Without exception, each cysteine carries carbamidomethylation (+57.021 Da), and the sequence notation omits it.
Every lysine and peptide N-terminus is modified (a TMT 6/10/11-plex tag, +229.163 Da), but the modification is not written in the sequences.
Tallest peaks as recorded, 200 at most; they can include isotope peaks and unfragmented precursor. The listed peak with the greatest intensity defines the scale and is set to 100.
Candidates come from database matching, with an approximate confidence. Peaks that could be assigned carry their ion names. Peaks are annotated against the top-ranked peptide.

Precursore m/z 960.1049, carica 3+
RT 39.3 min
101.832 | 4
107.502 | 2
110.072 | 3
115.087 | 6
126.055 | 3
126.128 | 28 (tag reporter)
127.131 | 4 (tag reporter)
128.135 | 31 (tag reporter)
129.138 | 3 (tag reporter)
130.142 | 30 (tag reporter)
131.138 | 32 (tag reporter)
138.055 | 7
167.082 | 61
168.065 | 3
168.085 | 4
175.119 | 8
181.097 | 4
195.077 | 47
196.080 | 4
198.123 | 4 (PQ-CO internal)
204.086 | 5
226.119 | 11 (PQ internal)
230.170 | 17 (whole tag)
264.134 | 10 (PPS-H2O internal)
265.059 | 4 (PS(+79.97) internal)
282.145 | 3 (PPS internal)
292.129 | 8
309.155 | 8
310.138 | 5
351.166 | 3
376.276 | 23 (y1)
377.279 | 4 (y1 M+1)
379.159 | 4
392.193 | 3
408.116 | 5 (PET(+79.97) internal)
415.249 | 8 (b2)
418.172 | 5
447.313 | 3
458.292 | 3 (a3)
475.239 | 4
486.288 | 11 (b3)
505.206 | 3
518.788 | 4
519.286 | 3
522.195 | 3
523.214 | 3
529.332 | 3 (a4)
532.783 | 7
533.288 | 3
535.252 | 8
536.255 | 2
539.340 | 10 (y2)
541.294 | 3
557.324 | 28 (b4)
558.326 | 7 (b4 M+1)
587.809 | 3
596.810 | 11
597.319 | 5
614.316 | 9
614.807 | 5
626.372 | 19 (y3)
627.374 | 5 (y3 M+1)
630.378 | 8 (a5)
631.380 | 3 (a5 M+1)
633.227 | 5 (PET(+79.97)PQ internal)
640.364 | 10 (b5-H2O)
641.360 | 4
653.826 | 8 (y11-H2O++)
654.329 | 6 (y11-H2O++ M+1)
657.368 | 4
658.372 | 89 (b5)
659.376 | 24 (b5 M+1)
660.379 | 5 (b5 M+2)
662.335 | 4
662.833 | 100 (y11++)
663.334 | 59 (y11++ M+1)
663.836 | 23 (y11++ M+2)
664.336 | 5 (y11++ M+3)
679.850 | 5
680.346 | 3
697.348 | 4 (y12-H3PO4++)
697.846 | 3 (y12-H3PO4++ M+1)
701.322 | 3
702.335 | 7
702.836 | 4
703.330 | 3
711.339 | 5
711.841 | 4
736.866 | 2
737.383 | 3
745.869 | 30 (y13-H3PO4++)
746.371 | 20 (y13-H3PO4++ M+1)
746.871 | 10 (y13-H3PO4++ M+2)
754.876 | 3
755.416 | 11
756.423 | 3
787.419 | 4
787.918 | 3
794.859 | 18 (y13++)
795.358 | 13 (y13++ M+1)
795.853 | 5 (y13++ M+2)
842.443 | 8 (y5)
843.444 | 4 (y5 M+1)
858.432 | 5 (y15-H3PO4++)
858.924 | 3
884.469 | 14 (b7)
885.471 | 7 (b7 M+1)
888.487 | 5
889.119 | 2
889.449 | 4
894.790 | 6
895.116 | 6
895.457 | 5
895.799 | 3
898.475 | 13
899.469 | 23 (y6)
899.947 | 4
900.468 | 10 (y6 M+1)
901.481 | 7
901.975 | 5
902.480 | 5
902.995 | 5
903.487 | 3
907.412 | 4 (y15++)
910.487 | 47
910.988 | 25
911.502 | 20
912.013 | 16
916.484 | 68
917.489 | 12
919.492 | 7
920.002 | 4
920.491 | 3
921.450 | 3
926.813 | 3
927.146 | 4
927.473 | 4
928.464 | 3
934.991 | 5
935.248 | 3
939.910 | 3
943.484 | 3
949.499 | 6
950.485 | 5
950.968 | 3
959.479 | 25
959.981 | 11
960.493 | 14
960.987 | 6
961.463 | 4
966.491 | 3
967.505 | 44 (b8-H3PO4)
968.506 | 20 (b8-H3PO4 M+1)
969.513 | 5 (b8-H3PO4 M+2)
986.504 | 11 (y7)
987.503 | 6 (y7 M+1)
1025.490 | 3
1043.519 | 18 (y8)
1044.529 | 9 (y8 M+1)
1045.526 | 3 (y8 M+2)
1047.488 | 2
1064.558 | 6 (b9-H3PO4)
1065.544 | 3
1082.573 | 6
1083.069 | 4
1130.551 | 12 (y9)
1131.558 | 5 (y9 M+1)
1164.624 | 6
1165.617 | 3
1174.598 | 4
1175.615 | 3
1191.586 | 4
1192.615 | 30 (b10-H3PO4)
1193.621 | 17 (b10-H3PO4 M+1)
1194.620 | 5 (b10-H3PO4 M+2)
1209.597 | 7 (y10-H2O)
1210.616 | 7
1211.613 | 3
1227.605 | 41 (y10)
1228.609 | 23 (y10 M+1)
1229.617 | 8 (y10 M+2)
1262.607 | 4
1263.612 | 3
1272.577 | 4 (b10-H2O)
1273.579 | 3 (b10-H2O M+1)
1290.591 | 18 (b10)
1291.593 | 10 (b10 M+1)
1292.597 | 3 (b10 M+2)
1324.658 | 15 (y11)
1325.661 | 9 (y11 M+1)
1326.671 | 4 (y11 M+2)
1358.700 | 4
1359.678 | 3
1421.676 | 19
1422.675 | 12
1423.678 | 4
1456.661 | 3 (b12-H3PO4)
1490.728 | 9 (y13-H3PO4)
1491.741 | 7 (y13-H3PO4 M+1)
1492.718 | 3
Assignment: GQAATPET(+79.97)PQPS(+79.97)PPSGSGSESYK
How sure: 0.99
PTMs: phosphorylation on T8 and phosphorylation on S12
Formula: C111[13C]8H188N28[15N]2O48P2
Precursor error: +1.8 ppm
Bonds covered: 17 of 22
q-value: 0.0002
Source protein: Hepatocyte nuclear factor 4-alpha (Hnf4a, P49698)
Organism: Mus musculus
Precursor neutral mass: 2877.293 Da
Order taken from the database: G1-Q2, P6-E7, P9-Q10, P11-S12, S19-E20

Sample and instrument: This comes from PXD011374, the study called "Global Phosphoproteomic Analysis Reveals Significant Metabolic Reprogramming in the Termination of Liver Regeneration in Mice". Organism: Mus musculus. Sample details: material: liver; extract: phosphopeptides (IMAC enrichment). The digesting enzyme was trypsin. MS2 spectra: HCD, acquired on Q Exactive Plus.